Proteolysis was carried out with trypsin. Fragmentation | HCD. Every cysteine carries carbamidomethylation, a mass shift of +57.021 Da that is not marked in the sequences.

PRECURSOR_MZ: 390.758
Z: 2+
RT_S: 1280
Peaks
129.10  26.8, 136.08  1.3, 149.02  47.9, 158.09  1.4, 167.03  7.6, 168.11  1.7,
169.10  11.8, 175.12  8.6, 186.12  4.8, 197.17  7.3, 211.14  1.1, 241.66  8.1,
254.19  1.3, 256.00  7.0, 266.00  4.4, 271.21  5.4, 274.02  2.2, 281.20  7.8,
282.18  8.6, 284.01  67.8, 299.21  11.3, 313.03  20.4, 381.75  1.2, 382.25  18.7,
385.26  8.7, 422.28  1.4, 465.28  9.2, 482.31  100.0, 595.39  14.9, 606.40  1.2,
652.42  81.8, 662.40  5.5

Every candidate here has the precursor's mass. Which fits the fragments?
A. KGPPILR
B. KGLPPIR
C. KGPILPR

B. b and y ions matched: 5 for A, 9 for B and 6 for C.

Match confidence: secure
Peak identities: 175.12 = y1; 385.26 = y3; 482.31 = y4; 241.66 = y4++; 595.39 = y5; 652.42 = y6; 186.12 = b2; 299.21 = b3; 606.40 = b6; 158.09 = y1-NH3; 465.28 = y4-NH3; 168.11 = b2-H2O; 169.10 = b2-NH3; 281.20 = b3-H2O; 282.18 = b3-NH3; 271.21 = a3; 381.75 = precursor-H2O++; 382.25 = precursor-NH3++; 211.14 = internal LP